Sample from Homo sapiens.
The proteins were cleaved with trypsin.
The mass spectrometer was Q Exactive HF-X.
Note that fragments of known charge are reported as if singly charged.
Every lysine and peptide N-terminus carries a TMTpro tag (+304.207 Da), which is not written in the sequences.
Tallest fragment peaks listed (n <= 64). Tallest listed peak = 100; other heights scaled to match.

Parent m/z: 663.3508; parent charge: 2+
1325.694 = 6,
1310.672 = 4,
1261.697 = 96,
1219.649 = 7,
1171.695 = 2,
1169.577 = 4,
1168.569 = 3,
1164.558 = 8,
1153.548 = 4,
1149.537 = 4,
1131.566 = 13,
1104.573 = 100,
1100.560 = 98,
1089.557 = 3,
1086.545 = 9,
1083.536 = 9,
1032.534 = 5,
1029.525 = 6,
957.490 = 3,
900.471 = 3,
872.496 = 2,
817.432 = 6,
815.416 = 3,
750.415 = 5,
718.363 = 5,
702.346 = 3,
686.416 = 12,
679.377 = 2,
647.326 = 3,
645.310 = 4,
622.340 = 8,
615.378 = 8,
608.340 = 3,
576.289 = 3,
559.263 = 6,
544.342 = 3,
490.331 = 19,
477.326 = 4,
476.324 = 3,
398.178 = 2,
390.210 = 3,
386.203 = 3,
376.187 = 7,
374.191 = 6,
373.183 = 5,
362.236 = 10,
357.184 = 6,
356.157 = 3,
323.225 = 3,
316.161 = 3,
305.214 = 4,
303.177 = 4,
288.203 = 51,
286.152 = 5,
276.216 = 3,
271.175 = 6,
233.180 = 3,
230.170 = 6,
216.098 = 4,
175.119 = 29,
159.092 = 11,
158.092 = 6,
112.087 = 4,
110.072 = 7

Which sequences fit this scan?
1. GM(+15.99)VAAWSQR: confident

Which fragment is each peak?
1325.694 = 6 precursor,
1310.672 = 4 n/a,
1261.697 = 96 n/a,
1219.649 = 7 n/a,
1171.695 = 2 n/a,
1169.577 = 4 n/a,
1168.569 = 3 n/a,
1164.558 = 8 n/a,
1153.548 = 4 n/a,
1149.537 = 4 n/a,
1131.566 = 13 n/a,
1104.573 = 100 n/a,
1100.560 = 98 n/a,
1089.557 = 3 n/a,
1086.545 = 9 n/a,
1083.536 = 9 n/a,
1032.534 = 5 n/a,
1029.525 = 6 n/a,
957.490 = 3 n/a,
900.471 = 3 y8-CH4SO,
872.496 = 2 b6-CH4SO,
817.432 = 6 y7,
815.416 = 3 n/a,
750.415 = 5 b5,
718.363 = 5 y6,
702.346 = 3 n/a,
686.416 = 12 b5-CH4SO,
679.377 = 2 b4,
647.326 = 3 y5,
645.310 = 4 n/a,
622.340 = 8 n/a,
615.378 = 8 b4-CH4SO,
608.340 = 3 b3,
576.289 = 3 y4,
559.263 = 6 y4-NH3,
544.342 = 3 b3-CH4SO,
490.331 = 19 n/a,
477.326 = 4 n/a,
476.324 = 3 n/a,
398.178 = 2 n/a,
390.210 = 3 y3,
386.203 = 3 n/a,
376.187 = 7 n/a,
374.191 = 6 n/a,
373.183 = 5 y3-NH3,
362.236 = 10 b1,
357.184 = 6 n/a,
356.157 = 3 n/a,
323.225 = 3 n/a,
316.161 = 3 n/a,
305.214 = 4 intact tag,
303.177 = 4 y2,
288.203 = 51 n/a,
286.152 = 5 y2-NH3,
276.216 = 3 n/a,
271.175 = 6 n/a,
233.180 = 3 n/a,
230.170 = 6 n/a,
216.098 = 4 n/a,
175.119 = 29 y1,
159.092 = 11 Imm-W,
158.092 = 6 y1-NH3,
112.087 = 4 Imm-R-NH3,
110.072 = 7 n/a

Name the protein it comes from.
Ribosyldihydronicotinamide dehydrogenase [quinone] (NQO2, P16083), residues 203 to 211.

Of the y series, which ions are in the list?
y1, y2, y3, y4, y5, y6 and y7.